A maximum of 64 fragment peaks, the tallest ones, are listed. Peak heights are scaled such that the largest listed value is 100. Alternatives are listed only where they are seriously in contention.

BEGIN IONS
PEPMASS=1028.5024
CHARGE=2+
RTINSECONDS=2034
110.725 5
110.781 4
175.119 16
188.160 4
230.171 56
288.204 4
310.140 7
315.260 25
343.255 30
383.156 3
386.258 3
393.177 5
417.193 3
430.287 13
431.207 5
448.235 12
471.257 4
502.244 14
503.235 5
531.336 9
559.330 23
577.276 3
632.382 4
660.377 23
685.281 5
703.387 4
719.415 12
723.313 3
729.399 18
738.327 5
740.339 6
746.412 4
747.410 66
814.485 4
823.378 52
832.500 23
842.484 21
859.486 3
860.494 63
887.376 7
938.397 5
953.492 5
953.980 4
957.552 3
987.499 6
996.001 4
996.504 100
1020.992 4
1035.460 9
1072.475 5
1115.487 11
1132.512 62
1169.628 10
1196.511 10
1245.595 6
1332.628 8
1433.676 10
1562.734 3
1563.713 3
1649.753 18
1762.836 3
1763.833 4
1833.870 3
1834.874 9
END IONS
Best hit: [TMT6plex]-ISETSLPPDM[Oxidation]YEC[Carbamidomethyl]LR (prob. 99%)
PTMs: a TMT 6/10/11-plex tag on the N-terminus, oxidation on M10 and carbamidomethylation on C13 | Explained intensity: 84% | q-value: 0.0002 | Protein: Lumican (LUM, P51884) | Residues: 316-330 | Organism: Homo sapiens | Measured neutral mass: 2054.990 Da | Order not fixed by the main ion series: P8-D9
Peak annotations:
175.119 y1
230.171 cleaved tag
288.204 y2
310.140 PPD internal
315.260 a1
343.255 b1
430.287 b2
431.207 y3-NH3
448.235 y3
531.336 a3
559.330 b3
577.276 y4
632.382 a4
660.377 b4
719.415 a5
723.313 y5-NH3
729.399 b5-H2O
740.339 y5
747.410 b5
823.378 y6-CH4SO
832.500 a6
842.484 b6-H2O
860.494 b6
887.376 y6
957.552 b7
996.504 p-CH4SO++
1035.460 y8-CH4SO
1132.512 y9-CH4SO
1169.628 b9
1196.511 y9
1245.595 y10-CH4SO
1332.628 y11-CH4SO
1433.676 y12-CH4SO
1649.753 y14-CH4SO

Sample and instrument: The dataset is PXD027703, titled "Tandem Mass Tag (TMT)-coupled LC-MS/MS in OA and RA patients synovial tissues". The specimen is from Homo sapiens. Conditions of this sample: run type: fraction series; material: synovial tissue; mixed groups: rheumatoid arthritis pools and osteoarthritis pools; extract: high pH reversed-phase peptide fraction. The digesting enzyme was trypsin. Precursors were fragmented using HCD; instrument: Q Exactive.